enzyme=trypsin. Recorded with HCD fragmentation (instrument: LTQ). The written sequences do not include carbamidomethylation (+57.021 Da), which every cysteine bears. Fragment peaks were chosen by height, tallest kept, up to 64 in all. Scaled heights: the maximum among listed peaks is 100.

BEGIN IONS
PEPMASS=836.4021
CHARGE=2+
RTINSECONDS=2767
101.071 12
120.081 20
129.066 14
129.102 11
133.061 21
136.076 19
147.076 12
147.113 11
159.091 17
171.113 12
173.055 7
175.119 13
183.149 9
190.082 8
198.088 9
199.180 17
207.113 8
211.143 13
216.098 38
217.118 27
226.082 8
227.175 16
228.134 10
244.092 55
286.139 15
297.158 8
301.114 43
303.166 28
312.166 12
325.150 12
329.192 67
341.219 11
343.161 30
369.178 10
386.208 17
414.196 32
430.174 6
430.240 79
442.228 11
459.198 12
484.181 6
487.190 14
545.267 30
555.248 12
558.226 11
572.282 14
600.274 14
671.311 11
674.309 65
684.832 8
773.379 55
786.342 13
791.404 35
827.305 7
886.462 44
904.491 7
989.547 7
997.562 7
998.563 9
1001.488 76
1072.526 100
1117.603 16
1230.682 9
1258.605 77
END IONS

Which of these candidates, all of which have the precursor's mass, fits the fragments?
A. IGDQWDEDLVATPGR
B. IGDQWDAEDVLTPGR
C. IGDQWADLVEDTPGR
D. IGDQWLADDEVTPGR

Answer C: IGDQWADLVEDTPGR.

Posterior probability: 99%
Fragment ions: Imm-Q = 101.071 | Imm-W = 159.091 | b2 = 171.113 | GD internal = 173.055 | y1 = 175.119 | DQ-CO internal = 216.098 | DQ internal = 244.092 | b3 = 286.139 | GDQ internal = 301.114 | y3-NH3 = 312.166 | y3 = 329.192 | b4 = 414.196 | DQW internal = 430.174 | y4 = 430.240 | GDQW internal = 487.190 | y5 = 545.267 | a5 = 572.282 | b5 = 600.274 | b6 = 671.311 | y6 = 674.309 | y12-H2O^2 = 684.832 | y7 = 773.379 | b7 = 786.342 | y8 = 886.462 | y9 = 1001.488 | y10 = 1072.526 | y11 = 1258.605